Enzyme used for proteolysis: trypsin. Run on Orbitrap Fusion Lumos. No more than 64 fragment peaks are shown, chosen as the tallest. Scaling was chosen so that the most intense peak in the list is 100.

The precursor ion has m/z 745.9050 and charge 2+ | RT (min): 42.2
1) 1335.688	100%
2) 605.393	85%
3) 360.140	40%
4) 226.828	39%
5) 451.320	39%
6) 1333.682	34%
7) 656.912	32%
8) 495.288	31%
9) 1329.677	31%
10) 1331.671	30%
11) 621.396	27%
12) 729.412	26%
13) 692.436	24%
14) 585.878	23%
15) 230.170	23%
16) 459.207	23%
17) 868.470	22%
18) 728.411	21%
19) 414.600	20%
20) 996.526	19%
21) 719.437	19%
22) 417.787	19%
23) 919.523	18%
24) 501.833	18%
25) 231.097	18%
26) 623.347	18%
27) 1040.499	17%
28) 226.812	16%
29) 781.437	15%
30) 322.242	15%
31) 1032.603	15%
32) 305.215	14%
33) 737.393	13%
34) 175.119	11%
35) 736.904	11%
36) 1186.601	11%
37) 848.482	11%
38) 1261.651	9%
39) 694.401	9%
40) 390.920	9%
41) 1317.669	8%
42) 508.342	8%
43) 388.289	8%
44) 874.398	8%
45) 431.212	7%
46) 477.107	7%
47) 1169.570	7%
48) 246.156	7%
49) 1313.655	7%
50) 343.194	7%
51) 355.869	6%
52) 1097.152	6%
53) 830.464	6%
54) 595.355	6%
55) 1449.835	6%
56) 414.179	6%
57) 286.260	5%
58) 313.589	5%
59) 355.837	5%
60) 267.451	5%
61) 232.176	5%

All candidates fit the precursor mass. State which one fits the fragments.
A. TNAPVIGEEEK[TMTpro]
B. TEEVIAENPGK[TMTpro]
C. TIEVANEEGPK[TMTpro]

Option B: TEEVIAENPGK[TMTpro]. Totals of matched b and y ions: 2 for A, 11 for B and 3 for C.

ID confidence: 99%
Peak labels: b2 231.097 | intact tag 305.215 | b3 360.140 | a4 431.212 | y1 451.320 | b4 459.207 | y2 508.342 | y3 605.393 | y4 719.437 | prec-H2O++ 736.904 | prec-NH3++ 737.393 | y5-H2O 830.464 | y5 848.482 | y6 919.523 | y7 1032.603 | b10 1040.499